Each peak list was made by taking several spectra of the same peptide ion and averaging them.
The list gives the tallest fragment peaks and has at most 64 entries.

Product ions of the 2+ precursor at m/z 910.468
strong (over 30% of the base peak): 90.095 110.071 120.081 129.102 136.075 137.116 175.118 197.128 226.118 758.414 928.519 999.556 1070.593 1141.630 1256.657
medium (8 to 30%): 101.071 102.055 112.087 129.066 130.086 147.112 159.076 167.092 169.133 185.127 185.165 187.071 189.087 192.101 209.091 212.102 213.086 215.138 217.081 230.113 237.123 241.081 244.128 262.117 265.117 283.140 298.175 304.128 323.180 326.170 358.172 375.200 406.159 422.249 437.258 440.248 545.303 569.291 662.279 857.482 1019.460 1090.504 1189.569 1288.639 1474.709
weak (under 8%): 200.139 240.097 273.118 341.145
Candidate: YTGNKDAAAAVGK[+27.9949]AVAER 0.99
Mods: formylation on K13
Monoisotopic mass: 1818.9224 Da
From protein: Large ribosomal subunit protein uL18 (rplR, P0C018)
Protein's organism: Escherichia coli
Marked peaks: y10+ at 999.556, y12+ at 1141.630, Imm-Y at 136.075, y1+ at 175.118, y13+ at 1256.657, y9+ at 928.519, y11+ at 1070.593, y7+ at 758.414, y8+ at 857.482, y3+ at 375.200, a2+ at 237.123, Imm-E at 102.055, b2+ at 265.117, y5+ at 545.303, Imm-R-NH3 at 112.087, y3-NH3+ at 358.172, b3-H2O+ at 304.128, b6-NH3+ at 662.279, TGN internal at 273.118

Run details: In terms of species, the sample is from Escherichia coli. For these spectra the fragmentation method was HCD.